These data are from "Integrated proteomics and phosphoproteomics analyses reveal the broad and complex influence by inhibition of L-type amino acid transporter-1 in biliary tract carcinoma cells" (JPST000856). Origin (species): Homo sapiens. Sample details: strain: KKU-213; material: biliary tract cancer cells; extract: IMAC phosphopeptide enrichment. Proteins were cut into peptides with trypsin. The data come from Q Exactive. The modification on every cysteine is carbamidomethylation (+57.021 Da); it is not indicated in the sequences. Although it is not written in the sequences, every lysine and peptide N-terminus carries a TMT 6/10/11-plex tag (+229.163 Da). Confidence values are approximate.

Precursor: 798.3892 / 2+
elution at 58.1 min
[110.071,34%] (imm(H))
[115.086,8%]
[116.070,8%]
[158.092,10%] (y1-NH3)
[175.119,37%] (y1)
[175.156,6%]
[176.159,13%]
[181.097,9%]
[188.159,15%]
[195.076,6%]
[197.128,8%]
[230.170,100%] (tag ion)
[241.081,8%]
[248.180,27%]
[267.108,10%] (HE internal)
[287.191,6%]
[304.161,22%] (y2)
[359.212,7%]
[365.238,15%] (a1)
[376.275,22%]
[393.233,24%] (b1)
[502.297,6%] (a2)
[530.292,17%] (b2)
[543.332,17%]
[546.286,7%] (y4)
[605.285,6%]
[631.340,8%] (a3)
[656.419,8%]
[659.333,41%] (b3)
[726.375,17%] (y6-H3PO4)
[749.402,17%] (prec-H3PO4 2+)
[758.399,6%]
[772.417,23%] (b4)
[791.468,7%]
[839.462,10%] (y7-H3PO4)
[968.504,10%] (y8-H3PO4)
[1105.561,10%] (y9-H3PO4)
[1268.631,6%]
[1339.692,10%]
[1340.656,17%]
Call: YHELPT[+79.9663]LEER [firm, 99%]
Calculated mass: 1594.7595 Da
Precursor mass error: +2.7 ppm
Matched intensity: 65%
Backbone bonds with an ion: 7 of 9
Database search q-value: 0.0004
Order not shown by the fragments: P5-T6, L7-E8